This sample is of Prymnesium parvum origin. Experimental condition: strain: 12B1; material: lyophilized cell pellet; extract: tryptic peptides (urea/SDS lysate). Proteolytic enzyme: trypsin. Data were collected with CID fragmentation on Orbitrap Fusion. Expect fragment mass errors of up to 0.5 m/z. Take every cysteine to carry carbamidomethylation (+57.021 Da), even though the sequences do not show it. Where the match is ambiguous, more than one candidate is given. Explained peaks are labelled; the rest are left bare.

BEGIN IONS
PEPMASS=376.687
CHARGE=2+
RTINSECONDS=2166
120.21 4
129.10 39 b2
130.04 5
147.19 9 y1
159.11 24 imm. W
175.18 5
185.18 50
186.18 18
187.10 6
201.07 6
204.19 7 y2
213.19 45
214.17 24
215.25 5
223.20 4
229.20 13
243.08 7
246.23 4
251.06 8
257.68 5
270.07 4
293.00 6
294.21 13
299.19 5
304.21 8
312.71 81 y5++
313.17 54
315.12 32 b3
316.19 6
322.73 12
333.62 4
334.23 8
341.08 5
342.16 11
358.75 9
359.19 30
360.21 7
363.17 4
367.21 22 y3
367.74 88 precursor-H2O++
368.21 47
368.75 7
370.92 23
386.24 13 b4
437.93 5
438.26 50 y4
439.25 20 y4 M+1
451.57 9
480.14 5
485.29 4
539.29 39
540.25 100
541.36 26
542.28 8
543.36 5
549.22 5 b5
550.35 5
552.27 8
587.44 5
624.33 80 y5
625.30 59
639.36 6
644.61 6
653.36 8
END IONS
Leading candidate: GAWAYGK (99%)
Elemental formula: C36H49N9O9
Matched intensity: 38%
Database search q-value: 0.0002
Protein: Adenylate kinase (AB1Y20_001251, A0AB34KAV7)
Species: Prymnesium parvum
Precursor neutral mass: 751.359 Da